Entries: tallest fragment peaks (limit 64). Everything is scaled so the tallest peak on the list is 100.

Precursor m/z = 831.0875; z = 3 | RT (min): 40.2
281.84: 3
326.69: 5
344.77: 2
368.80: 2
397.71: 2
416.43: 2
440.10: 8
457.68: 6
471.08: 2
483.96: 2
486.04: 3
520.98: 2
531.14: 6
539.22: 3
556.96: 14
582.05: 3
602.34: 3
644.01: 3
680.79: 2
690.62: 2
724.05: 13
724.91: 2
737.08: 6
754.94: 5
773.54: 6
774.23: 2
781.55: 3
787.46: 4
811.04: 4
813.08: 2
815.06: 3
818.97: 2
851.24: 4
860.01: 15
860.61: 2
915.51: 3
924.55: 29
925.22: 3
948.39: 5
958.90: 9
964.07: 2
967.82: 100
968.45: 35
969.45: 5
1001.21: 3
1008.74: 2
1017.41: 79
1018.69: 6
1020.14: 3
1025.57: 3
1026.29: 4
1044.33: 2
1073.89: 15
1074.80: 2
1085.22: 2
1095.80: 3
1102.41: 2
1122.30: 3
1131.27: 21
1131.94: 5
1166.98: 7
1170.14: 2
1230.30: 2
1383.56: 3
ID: SAADLVSEATVSVVTLPNDDM(ox)KGR
Probability correct: 0.99
Alternative assignments: -
Calculated monoisotopic mass: 2490.2272 Da; Mass error: +5.4 ppm; Matched intensity: 66%; Backbone bonds with an ion: 11 of 23; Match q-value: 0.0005; Measured neutral mass: 2490.241 Da; Order taken from the database: S1-A2, A3-D4, A9-V11, S12-T15, D19-R24
Peak labels:
* 440.10 = b_5-H2O+
* 531.14 = y_9++
* 539.22 = b_6-H2O+
* 556.96 = b_6+ or b_12-H2O++
* 724.05 = y_13++
* 737.08 = y_6+
* 851.24 = y_7+
* 860.01 = y_16++
* 924.55 = y_17++
* 948.39 = y_8+
* 958.90 = y_18-H2O++
* 967.82 = y_18++
* 1017.41 = y_19++
* 1073.89 = y_20++
* 1131.27 = b_12+ or y_21++
* 1166.98 = y_22++

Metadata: Origin (species): Trichococcus patagoniensis. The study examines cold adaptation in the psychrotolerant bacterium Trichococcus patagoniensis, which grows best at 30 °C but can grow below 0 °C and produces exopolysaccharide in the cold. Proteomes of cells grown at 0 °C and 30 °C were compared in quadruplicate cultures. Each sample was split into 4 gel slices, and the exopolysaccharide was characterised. Experimental condition: strain: DSM 18806T; material: cells; treatment: growth at 30 °C; extract: French press lysate, in-gel tryptic digest; fraction: gel slice b. Protease used: trypsin. Spectra from LTQ Orbitrap, fragmentation method CID. Expect fragment mass errors of up to 0.5 m/z.